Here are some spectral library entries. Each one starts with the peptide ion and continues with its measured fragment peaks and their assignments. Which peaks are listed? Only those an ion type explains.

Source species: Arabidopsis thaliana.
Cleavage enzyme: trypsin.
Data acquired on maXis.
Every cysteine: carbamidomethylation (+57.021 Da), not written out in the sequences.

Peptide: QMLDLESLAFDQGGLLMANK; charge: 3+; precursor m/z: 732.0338
272.16=0.20 int SLA
332.19=0.35 y3
334.14=0.23 int AFD
356.16=0.17 b3-NH3
463.23=0.39 y4
471.19=0.42 b4-NH3
576.33=0.25 y5
713.31=0.20 b6-NH3
746.42=0.20 y7
799.37=0.26 b7-H2O
803.44=1.00 y8
817.37=0.16 b7
912.44=0.26 b8-H2O
930.45=0.27 b8
931.51=0.31 y9
983.48=0.15 b9-H2O
1001.50=0.29 b9
1046.53=0.60 y10
Reliability: 99%